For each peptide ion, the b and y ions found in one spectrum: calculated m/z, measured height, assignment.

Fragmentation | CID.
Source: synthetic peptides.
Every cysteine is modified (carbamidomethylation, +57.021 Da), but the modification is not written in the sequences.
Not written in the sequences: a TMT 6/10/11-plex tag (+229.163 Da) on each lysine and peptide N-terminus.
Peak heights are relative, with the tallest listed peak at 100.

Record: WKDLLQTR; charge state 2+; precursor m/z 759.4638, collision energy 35
- 276.167:1 <y_2>
- 404.225:1 <y_3>
- 416.250:3 <b_1>
- 501.313:5 <b_4++>
- 517.309:3 <y_4>
- 551.843:2 <y_7++>
- 557.855:9 <b_5++>
- 621.884:17 <b_6++>
- 630.393:100 <y_5>
- 672.408:12 <b_7++>
- 745.420:7 <y_6>
- 773.507:4 <b_2>
- 888.534:96 <b_3>
- 1001.618:4 <b_4>
- 1102.678:5 <y_7>
- 1114.703:6 <b_5>
- 1242.761:5 <b_6>
- 1343.809:6 <b_7>

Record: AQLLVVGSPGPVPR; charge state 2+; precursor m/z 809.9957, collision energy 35
- 272.172:6 <y_2>
- 301.207:22 <b_1>
- 429.266:56 <b_2>
- 468.293:4 <y_4>
- 525.314:5 <y_5>
- 542.350:63 <b_3>
- 622.367:46 <y_6>
- 655.434:100 <b_4>
- 709.399:19 <y_7>
- 754.502:95 <b_5>
- 766.421:84 <y_8>
- 853.571:57 <b_6>
- 865.489:84 <y_9>
- 910.592:25 <b_7>
- 964.557:80 <y_10>
- 997.624:43 <b_8>
- 1077.641:70 <y_11>
- 1151.699:5 <b_10>
- 1190.726:38 <y_12>
- 1318.784:34 <y_13>
- 1347.820:14 <b_12>
- 1444.873:3 <b_13>

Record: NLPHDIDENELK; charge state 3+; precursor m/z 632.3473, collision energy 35
- 188.642:2 <y_1++>
- 245.184:1 <y_2++>
- 344.213:6 <b_1>
- 346.208:18 <b_4++>
- 376.276:49 <y_1>
- 403.722:99 <b_5++>
- 431.248:2 <y_5++>
- 457.297:21 <b_2>
- 460.264:28 <b_6++>
- 489.360:54 <y_2>
- 517.777:90 <b_7++>
- 545.303:4 <y_7++>
- 554.350:6 <b_3>
- 582.298:59 <b_8++>
- 602.817:13 <y_8++>
- 618.402:39 <y_3>
- 639.320:9 <b_9++>
- 671.346:5 <y_9++>
- 691.409:15 <b_4>
- 703.841:100 <b_10++>
- 719.872:5 <y_10++>
- 732.445:29 <y_4>
- 760.383:37 <b_11++>
- 776.414:2 <y_11++>
- 806.436:8 <b_5>
- 861.488:30 <y_5>
- 919.520:3 <b_6>
- 976.515:24 <y_6>
- 1034.547:5 <b_7>
- 1089.599:4 <y_7>
- 1163.589:3 <b_8>
- 1204.626:3 <y_8>

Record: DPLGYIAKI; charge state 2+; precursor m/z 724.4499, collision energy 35
- 345.197:56 <b_1>
- 442.250:3 <b_2>
- 489.360:11 <y_2>
- 552.355:3 <y_8++>
- 555.334:10 <b_3>
- 560.397:19 <y_3>
- 612.355:12 <b_4>
- 658.903:58 <b_8++>
- 673.481:17 <y_4>
- 775.419:19 <b_5>
- 836.544:10 <y_5>
- 888.503:14 <b_6>
- 893.566:21 <y_6>
- 959.540:9 <b_7>
- 1006.650:5 <y_7>
- 1103.703:100 <y_8>

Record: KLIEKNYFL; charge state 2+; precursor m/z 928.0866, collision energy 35
- 471.823:2 <b_4++>
- 587.428:33 <b_1>
- 634.876:2 <y_8++>
- 650.452:19 <b_5++>
- 700.512:22 <b_2>
- 707.473:97 <b_6++>
- 789.005:100 <b_7++>
- 813.596:26 <b_3>
- 862.539:86 <b_8++>
- 913.534:31 <y_5>
- 942.639:32 <b_4>
- 1042.577:20 <y_6>
- 1155.661:17 <y_7>
- 1268.745:28 <y_8>
- 1299.897:2 <b_5>
- 1413.940:1 <b_6>

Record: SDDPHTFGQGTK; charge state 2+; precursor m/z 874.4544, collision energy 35
- 376.276:12 <y_1>
- 432.229:9 <b_2>
- 433.750:17 <y_6++>
- 477.323:1 <y_2>
- 515.246:2 <b_7++>
- 543.756:2 <b_8++>
- 547.256:100 <b_3>
- 601.330:4 <y_9++>
- 607.786:7 <b_9++>
- 636.296:1 <b_10++>
- 644.309:1 <b_4>
- 658.843:13 <y_10++>
- 686.820:2 <b_11++>
- 716.357:2 <y_11++>
- 719.425:2 <y_5>
- 781.368:78 <b_5>
- 866.493:31 <y_6>
- 967.541:55 <y_7>
- 1086.505:2 <b_8>
- 1104.600:4 <y_8>
- 1201.653:81 <y_9>
- 1271.585:1 <b_10>
- 1316.680:15 <y_10>
- 1372.633:6 <b_11>

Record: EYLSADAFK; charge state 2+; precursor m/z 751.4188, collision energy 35
- 359.213:18 <b_1>
- 376.276:28 <y_1>
- 490.784:3 <y_7++>
- 522.276:28 <b_2>
- 523.344:11 <y_2>
- 594.381:99 <y_3>
- 635.360:31 <b_3>
- 709.408:18 <y_4>
- 722.392:17 <b_4>
- 780.445:14 <y_5>
- 793.429:9 <b_5>
- 867.477:33 <y_6>
- 908.456:100 <b_6>
- 979.493:14 <b_7>
- 980.561:31 <y_7>
- 1126.562:14 <b_8>
- 1143.625:23 <y_8>

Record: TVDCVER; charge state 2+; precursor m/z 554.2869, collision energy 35
- 175.119:17 <y_1>
- 304.162:3 <y_2>
- 331.218:9 <b_1>
- 389.182:1 <y_6++>
- 403.230:4 <y_3>
- 430.286:8 <b_2>
- 563.261:100 <y_4>
- 678.288:8 <y_5>
- 705.344:18 <b_4>
- 777.356:14 <y_6>
- 804.412:24 <b_5>
- 933.455:48 <b_6>

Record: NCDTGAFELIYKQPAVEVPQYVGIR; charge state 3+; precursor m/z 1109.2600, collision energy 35
- 344.213:1 <b_1>
- 444.293:1 <y_4>
- 504.244:1 <b_2>
- 607.356:1 <y_5>
- 619.271:22 <b_3>
- 720.318:3 <b_4>
- 735.415:2 <y_6>
- 777.340:4 <b_5>
- 832.468:29 <y_7>
- 848.377:5 <b_6>
- 907.030:12 <y_14++>
- 931.536:15 <y_8>
- 935.992:25 <b_12++>
- 988.562:19 <y_15++>
- 995.445:5 <b_7>
- 1000.022:100 <b_13++>
- 1045.104:19 <y_16++>
- 1048.548:5 <b_14++>
- 1060.579:18 <y_9>
- 1084.067:13 <b_15++>
- 1124.488:10 <b_8>
- 1133.601:11 <b_16++>
- 1159.647:6 <y_10>
- 1166.167:5 <y_18++>
- 1198.122:32 <b_17++>
- 1230.684:7 <y_11>
- 1237.572:9 <b_9>
- 1239.702:9 <y_19++>
- 1247.656:19 <b_18++>
- 1275.220:5 <y_20++>
- 1296.183:1 <b_19++>
- 1303.731:5 <y_21++>
- 1327.737:73 <y_12>
- 1350.656:16 <b_10>
- 1354.255:47 <y_22++>
- 1360.212:3 <b_20++>
- 1441.744:6 <b_21++>
- 1455.795:14 <y_13>
- 1491.278:5 <b_22++>
- 1491.783:12 <y_24++>
- 1513.719:7 <b_11>
- 1519.789:6 <b_23++>
- 1576.331:11 <b_24++>
- 1813.053:4 <y_14>
- 1870.977:1 <b_12>
- 1976.117:4 <y_15>
- 1999.036:2 <b_13>

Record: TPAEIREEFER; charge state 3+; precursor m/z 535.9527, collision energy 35
- 175.119:4 <y_1>
- 331.218:5 <b_1>
- 449.271:2 <b_6++>
- 451.230:4 <y_3>
- 489.754:100 <y_7++>
- 499.308:4 <b_3>
- 513.793:2 <b_7++>
- 578.314:7 <b_8++>
- 580.273:2 <y_4>
- 628.350:44 <b_4>
- 638.320:6 <y_10++>
- 651.848:5 <b_9++>
- 709.315:4 <y_5>
- 716.370:25 <b_10++>
- 741.434:1 <b_5>

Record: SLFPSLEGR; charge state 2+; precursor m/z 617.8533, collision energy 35
- 175.119:2 <y_1>
- 232.140:50 <y_2>
- 317.202:21 <b_1>
- 361.183:2 <y_3>
- 430.286:40 <b_2>
- 474.267:3 <y_4>
- 561.299:5 <y_5>
- 577.355:93 <b_3>
- 658.352:70 <y_6>
- 674.407:3 <b_4>
- 761.440:24 <b_5>
- 805.420:45 <y_7>
- 874.524:28 <b_6>
- 918.504:30 <y_8>
- 1003.566:100 <b_7>
- 1060.588:13 <b_8>

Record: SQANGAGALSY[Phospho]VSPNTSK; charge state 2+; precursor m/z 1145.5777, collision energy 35
- 376.276:21 <y_1>
- 445.261:19 <b_2>
- 463.308:16 <y_2>
- 516.298:15 <b_3>
- 564.355:16 <y_3>
- 630.341:32 <b_4>
- 646.310:3 <y_9++>
- 678.398:11 <y_4>
- 687.362:20 <b_5>
- 738.371:4 <y_11++>
- 758.399:50 <b_6>
- 766.882:5 <y_12++>
- 775.451:100 <y_5>
- 802.400:5 <y_13++>
- 815.421:31 <b_7>
- 830.911:5 <y_14++>
- 862.483:100 <y_6>
- 886.458:51 <b_8>
- 887.932:16 <y_15++>
- 923.451:3 <y_16++>
- 961.552:39 <y_7>
- 987.480:6 <y_17++>
- 999.542:60 <b_9>
- 1086.574:51 <b_10>
- 1204.581:15 <y_8>
- 1291.613:40 <y_9>
- 1329.604:15 <b_11>
- 1404.697:35 <y_10>
- 1428.672:46 <b_12>
- 1475.734:11 <y_11>
- 1515.704:21 <b_13>
- 1532.756:29 <y_12>
- 1603.793:9 <y_13>
- 1612.757:2 <b_14>
- 1660.814:18 <y_14>
- 1726.800:8 <b_15>
- 1774.857:12 <y_15>
- 1827.848:9 <b_16>
- 1845.895:9 <y_16>
- 1914.880:7 <b_17>

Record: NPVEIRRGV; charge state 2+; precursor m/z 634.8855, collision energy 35
- 331.209:13 <y_3>
- 344.213:35 <b_1>
- 414.756:100 <y_7++>
- 441.266:16 <b_2>
- 463.283:11 <y_8++>
- 469.785:4 <b_6++>
- 487.310:3 <y_4>
- 540.334:9 <b_3>
- 547.835:64 <b_7++>
- 576.346:57 <b_8++>
- 600.394:51 <y_5>
- 669.377:61 <b_4>
- 729.437:2 <y_6>
- 782.461:9 <b_5>
- 828.505:22 <y_7>
- 925.558:29 <y_8>
- 938.562:12 <b_6>
- 1094.663:4 <b_7>

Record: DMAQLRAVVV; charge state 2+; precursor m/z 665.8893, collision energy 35
- 345.197:29 <b_1>
- 472.763:39 <b_6++>
- 476.238:13 <b_2>
- 508.281:24 <b_7++>
- 547.275:13 <b_3>
- 557.816:77 <b_8++>
- 607.350:100 <b_9++>
- 656.445:18 <y_6>
- 675.333:29 <b_4>
- 784.504:6 <y_7>
- 788.417:10 <b_5>
- 855.541:13 <y_8>
- 986.582:40 <y_9>
- 1015.556:2 <b_7>
- 1114.624:5 <b_8>